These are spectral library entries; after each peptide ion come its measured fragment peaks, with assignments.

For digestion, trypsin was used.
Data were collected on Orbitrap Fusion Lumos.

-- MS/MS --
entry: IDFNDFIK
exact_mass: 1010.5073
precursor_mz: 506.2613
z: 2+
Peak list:
110.070 ... 2
112.112 ... 4
120.081 ... 26 [immonium F]
129.102 ... 5 [y1-H2O]
130.086 ... 6 [y1-NH3]
136.075 ... 1
146.096 ... 5
147.112 ... 14 [y1]
156.101 ... 2
157.133 ... 3
178.190 ... 3
183.112 ... 17
190.701 ... 1
191.671 ... 1
195.076 ... 1
197.129 ... 4
200.141 ... 1
201.123 ... 30 [a2]
211.143 ... 2
225.196 ... 3
228.134 ... 1
229.118 ... 24 [b2]
230.077 ... 4 [internal ND]
233.163 ... 3
235.108 ... 8 [internal DF-CO]
245.164 ... 5
260.197 ... 12 [y2]
262.118 ... 5 [internal FN]
263.102 ... 11 [internal DF]
280.165 ... 5
331.166 ... 2
332.121 ... 2
348.232 ... 2
349.150 ... 2
360.118 ... 3
377.145 ... 42 [internal DFN]
377.187 ... 2
387.128 ... 2
393.249 ... 3
407.264 ... 16 [y3]
474.161 ... 2
475.147 ... 3
479.194 ... 5
490.232 ... 4 [b4]
492.172 ... 26 [internal DFND]
496.222 ... 8
522.292 ... 12 [y4]
524.211 ... 12 [internal FNDF]
560.240 ... 1
594.220 ... 6
609.292 ... 2
611.245 ... 7
622.214 ... 4
636.332 ... 18 [y5]
639.236 ... 13
735.310 ... 2
737.355 ... 2
738.359 ... 5
752.319 ... 3 [b6]
759.403 ... 3
783.401 ... 68 [y6]
880.419 ... 5 [y7-H2O]
881.411 ... 5 [y7-NH3]
898.428 ... 100 [y7]
Estimated confidence: confident, 99%

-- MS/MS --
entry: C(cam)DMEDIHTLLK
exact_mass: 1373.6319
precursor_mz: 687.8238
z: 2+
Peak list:
104.053 ... 9 [immonium M]
110.071 ... 12 [immonium H]
129.102 ... 15 [y1-H2O]
130.086 ... 17 [y1-NH3]
133.043 ... 34 [a1]
139.050 ... 5
147.113 ... 30 [y1]
157.060 ... 11
185.055 ... 27
215.139 ... 4 [internal TL]
219.079 ... 5
230.059 ... 33
239.113 ... 7 [internal HT]
248.070 ... 14 [a2]
258.054 ... 5 [b2-H2O]
259.037 ... 8
260.197 ... 23 [y2]
261.090 ... 5 [internal ME]
276.064 ... 100 [b2]
352.198 ... 9 [internal IHT]
373.280 ... 11 [y3]
376.117 ... 8 [internal DME]
407.104 ... 29 [b3]
447.270 ... 5
449.212 ... 5
465.281 ... 13 [internal IHTL]
467.224 ... 9 [internal DIHT]
474.328 ... 28 [y4]
491.142 ... 4 [internal DMED]
536.146 ... 7 [b4]
562.297 ... 8
578.258 ... 6
580.310 ... 6
593.376 ... 8 [y5-H2O]
596.268 ... 10
611.387 ... 30 [y5]
626.258 ... 5
633.158 ... 4 [b5-H2O]
651.174 ... 15 [b5]
691.341 ... 10
693.392 ... 6
709.348 ... 8
724.472 ... 21 [y6]
727.308 ... 10
804.427 ... 4
822.394 ... 7
839.497 ... 23 [y7]
840.534 ... 7
842.333 ... 4
873.327 ... 5 [a7]
884.289 ... 4
901.317 ... 15 [b7]
937.408 ... 4
950.527 ... 13 [y8-H2O]
953.475 ... 7
968.539 ... 34 [y8]
984.352 ... 17 [b8-H2O]
1002.363 ... 20 [b8]
1097.434 ... 11 [b9-H2O]
1099.581 ... 39 [y9]
1115.446 ... 6 [b9]
1214.602 ... 11 [y10]
1215.621 ... 4
1356.616 ... 14
Estimated confidence: confident, 99%

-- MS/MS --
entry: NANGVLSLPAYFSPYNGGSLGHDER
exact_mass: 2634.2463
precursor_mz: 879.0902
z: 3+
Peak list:
120.080 ... 10 [immonium F]
129.101 ... 4
136.075 ... 16 [immonium Y]
141.102 ... 8 [internal PA-CO]
158.092 ... 15 [a2]
169.097 ... 20 [internal PA]
172.071 ... 6 [internal NG]
185.091 ... 4 [internal SP]
185.165 ... 7 [internal VL-CO]
186.086 ... 18 [b2]
213.160 ... 5 [internal VL]
219.113 ... 7
227.102 ... 17
233.127 ... 5
235.106 ... 7 [internal AY]
271.104 ... 7
271.140 ... 12 [internal NGV]
297.156 ... 7
304.162 ... 24 [y2]
314.136 ... 7
332.160 ... 26 [internal PAY]
332.197 ... 6
339.202 ... 6
340.126 ... 5 [b4-NH3]
357.152 ... 11 [b4]
390.167 ... 23
394.171 ... 12
411.195 ... 9
419.186 ... 5 [y3]
422.167 ... 5
428.221 ... 5 [a5]
451.235 ... 5
456.220 ... 6 [b5]
461.201 ... 14
479.227 ... 6 [internal PAYF]
530.229 ... 5
539.254 ... 5
548.240 ... 8
552.276 ... 5 [b6-NH3]
566.265 ... 4
580.279 ... 9
608.270 ... 11
613.271 ... 10 [y5]
619.277 ... 5
661.332 ... 8
663.302 ... 9
693.355 ... 4
695.307 ... 8
721.342 ... 5
726.351 ... 5 [y6]
748.334 ... 5
861.417 ... 4
870.406 ... 6 [y8]
927.426 ... 26 [y9]
933.921 ... 11 [y17^2]
998.427 ... 5
1041.461 ... 19 [y10]
1204.521 ... 5 [y11]
1205.560 ... 6
1301.583 ... 100 [y12]
1388.620 ... 42 [y13]
1535.689 ... 27 [y14]
1544.632 ... 4
1866.821 ... 5 [y17]
Estimated confidence: confident, 99%